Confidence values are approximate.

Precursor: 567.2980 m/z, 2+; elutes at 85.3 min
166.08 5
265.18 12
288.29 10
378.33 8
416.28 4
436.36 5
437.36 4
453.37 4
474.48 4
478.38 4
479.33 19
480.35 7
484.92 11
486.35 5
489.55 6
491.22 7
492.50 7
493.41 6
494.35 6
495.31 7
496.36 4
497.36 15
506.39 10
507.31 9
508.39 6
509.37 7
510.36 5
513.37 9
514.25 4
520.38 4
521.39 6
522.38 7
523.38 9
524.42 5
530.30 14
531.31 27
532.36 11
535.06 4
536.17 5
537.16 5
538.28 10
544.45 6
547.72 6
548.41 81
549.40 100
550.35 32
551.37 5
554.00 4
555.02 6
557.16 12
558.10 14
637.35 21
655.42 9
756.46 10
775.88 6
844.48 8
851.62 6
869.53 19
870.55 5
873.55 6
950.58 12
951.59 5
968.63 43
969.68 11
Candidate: QTGPISATLVM(+15.99)
P(correct): 99%
PTMs: oxidation on M11
Chemical formula: C48H84N12O17S
Monoisotopic mass: 1132.5798 Da
Intensity explained: 31%
Bond coverage: 6 of 10
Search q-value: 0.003
Species: Homo sapiens
Peaks accounted for: 166.08: y1 | 265.18: y2 | 378.33: y3 | 479.33: y4 | 497.36: b5 | 550.35: y5 | 551.37: y5 M+1 | 637.35: y6 | 655.42: b7 | 756.46: b8 | 851.62: b9-H2O | 869.53: b9 | 870.55: b9 M+1 | 950.58: b10-H2O | 968.63: b10 | 969.68: b10 M+1

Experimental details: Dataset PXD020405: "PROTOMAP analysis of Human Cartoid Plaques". The sample was sourced from Homo sapiens. Recorded for this sample: material: carotid atherosclerotic plaque tissue; clinical group: carotid atherosclerosis; method: SDS-PAGE in-gel tryptic digest, label-free LC-MS/MS; fraction: gel band 10. For digestion, trypsin was used. Fragmentation used: CID. Fragment tolerance: 0.5 m/z.